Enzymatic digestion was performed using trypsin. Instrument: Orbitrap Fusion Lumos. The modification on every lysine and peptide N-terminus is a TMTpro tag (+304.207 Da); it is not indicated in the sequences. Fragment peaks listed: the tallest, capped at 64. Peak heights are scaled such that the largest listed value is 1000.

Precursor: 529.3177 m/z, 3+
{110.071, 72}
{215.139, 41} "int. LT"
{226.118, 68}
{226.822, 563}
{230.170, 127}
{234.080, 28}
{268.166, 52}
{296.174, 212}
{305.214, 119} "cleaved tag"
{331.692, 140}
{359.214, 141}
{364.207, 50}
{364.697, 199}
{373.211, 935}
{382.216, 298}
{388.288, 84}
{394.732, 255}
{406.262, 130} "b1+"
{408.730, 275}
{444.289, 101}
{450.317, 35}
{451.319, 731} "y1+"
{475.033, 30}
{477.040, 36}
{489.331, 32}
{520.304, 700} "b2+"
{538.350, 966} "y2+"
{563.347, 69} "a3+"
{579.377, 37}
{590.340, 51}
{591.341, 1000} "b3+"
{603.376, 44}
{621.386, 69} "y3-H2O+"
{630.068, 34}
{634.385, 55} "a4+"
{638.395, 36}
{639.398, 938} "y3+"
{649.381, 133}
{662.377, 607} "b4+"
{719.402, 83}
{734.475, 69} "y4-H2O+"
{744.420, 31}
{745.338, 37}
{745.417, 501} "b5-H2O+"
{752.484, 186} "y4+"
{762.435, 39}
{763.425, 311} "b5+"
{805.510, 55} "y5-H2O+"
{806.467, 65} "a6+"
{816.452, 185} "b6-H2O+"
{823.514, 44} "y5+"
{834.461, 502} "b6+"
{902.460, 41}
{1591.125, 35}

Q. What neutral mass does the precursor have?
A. A neutral mass of 1584.931 Da follows from (m/z − 1.00728) × 3.

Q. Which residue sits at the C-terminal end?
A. Lysine (K).

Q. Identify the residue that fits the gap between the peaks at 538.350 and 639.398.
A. Subtraction gives 101.048, which matches the residue mass of threonine (T) (101.048).

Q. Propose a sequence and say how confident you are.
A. TNAATALTSK
Certainty: 99%
Could also be: nothing close

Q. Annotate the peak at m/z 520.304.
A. The ion b2+ gives the peak at m/z 520.304; it corresponds to the first 2 residues (TN), charge 1+.

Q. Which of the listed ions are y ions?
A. y1, y2, y3, y4 and y5.

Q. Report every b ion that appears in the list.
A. b1, b2, b3, b4, b5 and b6.

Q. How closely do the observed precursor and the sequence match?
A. -1.2 ppm, based on a calculated m/z of 529.3183.